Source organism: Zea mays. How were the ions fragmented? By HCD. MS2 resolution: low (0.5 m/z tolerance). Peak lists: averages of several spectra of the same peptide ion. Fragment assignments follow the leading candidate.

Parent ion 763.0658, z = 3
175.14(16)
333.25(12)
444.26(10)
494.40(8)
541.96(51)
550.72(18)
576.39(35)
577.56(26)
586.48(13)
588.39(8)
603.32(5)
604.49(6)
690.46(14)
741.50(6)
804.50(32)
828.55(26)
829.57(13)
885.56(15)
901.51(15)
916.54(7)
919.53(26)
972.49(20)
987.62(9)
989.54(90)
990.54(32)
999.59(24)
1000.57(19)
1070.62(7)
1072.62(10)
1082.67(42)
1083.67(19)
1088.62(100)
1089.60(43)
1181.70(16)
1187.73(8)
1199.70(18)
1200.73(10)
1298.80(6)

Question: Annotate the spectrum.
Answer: 175.14: y1 | 333.25: y3 | 576.39: y5 | 804.50: y7 | 989.54: y9 | 1088.62: y10 | 1187.73: y11 | 828.55: b7 | 885.56: b8 | 999.59: b9 | 550.72: b10(2+) | 1199.70: b11 | 1298.80: b12 | 444.26: y4-NH3 | 901.51: y8-NH3 | 972.49: y9-NH3 | 1070.62: y10-H2O | 1082.67: b10-H2O | 541.96: b10-H2O(2+) | 1181.70: b11-H2O | 588.39: a5 | 1072.62: a10 | 829.57: b7 13C | 990.54: y9 13C | 1000.57: b9 13C | 1083.67: b10-H2O 13C | 1089.60: y10 13C | 1200.73: b11 13C

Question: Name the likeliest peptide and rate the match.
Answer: {"LAFFHVLGNTVVANDLDQASR": "99%"}

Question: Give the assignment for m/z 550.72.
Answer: m/z 550.72 corresponds to b10(2+), i.e. the first 10 residues (LAFFHVLGNT), charge 2+.

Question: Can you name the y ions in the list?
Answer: y1, y3, y5, y7, y9, y10 and y11.

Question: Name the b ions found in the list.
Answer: b7, b8, b9, b10, b11 and b12.

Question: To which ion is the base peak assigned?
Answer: m/z: 1088.62 | Ion: y10 | Description: the last 10 residues (VANDLDQASR), charge 1+